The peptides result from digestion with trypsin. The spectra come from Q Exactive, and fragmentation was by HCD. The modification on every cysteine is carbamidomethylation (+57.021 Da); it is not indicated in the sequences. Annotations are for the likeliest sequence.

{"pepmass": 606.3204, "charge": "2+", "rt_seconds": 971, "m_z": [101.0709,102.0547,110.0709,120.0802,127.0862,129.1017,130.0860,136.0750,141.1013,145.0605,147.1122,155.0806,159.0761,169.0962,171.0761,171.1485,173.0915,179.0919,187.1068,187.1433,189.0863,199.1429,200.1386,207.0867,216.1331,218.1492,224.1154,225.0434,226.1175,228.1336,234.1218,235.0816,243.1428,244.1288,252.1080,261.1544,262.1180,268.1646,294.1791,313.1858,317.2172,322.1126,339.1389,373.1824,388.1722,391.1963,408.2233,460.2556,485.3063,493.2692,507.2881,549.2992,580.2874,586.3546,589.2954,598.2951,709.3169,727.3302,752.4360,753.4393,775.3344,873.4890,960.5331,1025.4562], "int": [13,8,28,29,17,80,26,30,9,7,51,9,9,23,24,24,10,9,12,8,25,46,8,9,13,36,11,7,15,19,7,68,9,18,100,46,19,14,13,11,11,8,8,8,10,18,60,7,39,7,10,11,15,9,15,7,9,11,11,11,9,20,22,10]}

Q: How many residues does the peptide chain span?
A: Number of residues: 12.

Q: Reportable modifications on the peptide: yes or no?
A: Negative.

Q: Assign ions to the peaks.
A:
110.0709 immonium H
129.1017 y1-H2O
130.0860 y1-NH3
147.1122 y1
200.1386 y2-H2O
218.1492 y2
224.1154 a2
235.0816 b2-NH3
252.1080 b2
268.1646 int(PAV)
317.2172 y3
322.1126 b3-NH3
339.1389 b3
485.3063 y5
549.2992 y11++
586.3546 y6
709.3169 b7-H2O
727.3302 b7
960.5331 y10

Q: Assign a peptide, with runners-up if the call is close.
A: NHSSSITPAVAK
Reliability: near certain

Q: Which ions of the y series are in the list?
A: y1, y2, y3, y5, y6, y10 and y11.

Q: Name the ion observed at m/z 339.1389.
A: The peak at m/z 339.1389 belongs to b3, i.e. the first 3 residues (NHS), charge 1+.

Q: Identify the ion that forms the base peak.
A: m/z 252.1080 is b2: the first 2 residues (NH), charge 1+.

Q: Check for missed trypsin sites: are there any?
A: The peptide contains none.